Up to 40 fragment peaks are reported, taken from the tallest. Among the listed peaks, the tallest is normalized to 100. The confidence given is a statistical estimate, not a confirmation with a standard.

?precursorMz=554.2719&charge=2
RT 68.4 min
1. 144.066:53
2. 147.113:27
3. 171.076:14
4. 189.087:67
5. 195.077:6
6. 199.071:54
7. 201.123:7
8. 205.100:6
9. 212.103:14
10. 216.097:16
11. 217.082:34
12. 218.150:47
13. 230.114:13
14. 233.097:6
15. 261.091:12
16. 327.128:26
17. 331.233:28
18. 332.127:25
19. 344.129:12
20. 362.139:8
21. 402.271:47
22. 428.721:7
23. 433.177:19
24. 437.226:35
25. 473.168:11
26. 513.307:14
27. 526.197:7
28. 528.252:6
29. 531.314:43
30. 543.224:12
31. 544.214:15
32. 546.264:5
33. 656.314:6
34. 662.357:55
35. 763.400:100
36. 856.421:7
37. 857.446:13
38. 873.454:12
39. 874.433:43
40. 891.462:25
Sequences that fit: {"DTQTMEALAK": "70%", "ESQTMEALAK": "15%"}
Observed mass: 1106.529 Da
Assigned peaks for the first candidate: 147.113 = y1, 189.087 = a2, 199.071 = b2-H2O, 201.123 = y2-NH3, 205.100 = TM-CO internal, 212.103 = TQ-H2O internal, 217.082 = b2, 218.150 = y2, 230.114 = TQ internal, 233.097 = TM internal, 261.091 = ME internal, 327.128 = b3-H2O, 331.233 = y3, 332.127 = MEA internal, 344.129 = TME-H2O internal, 362.139 = TME internal, 402.271 = y4, 433.177 = TMEA internal, 437.226 = y8-H2O 2+, 513.307 = y5-H2O, 531.314 = y5, 662.357 = y6, 763.400 = y7, 873.454 = y8-H2O, 874.433 = y8-NH3, 891.462 = y8

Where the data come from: The study tests whether the histone-fold protein Bd0055 is an abundant chromatin component in the predatory bacterium Bdellovibrio bacteriovorus. Label-free proteomics was done on whole cell extracts of attack-phase cells and on sucrose-gradient fractions (soluble top fraction versus nucleoid fraction) to measure protein abundance and nucleoid enrichment. This deposit holds whole cell extract runs and top-fraction runs, each in duplicate. Conditions of this sample: organism: Bdellovibrio bacteriovorus; material: cells; extract: whole cell extract; method: Q Exactive, HCD, 120 min gradient. The digestion used trypsin. Fragmentation technique: HCD.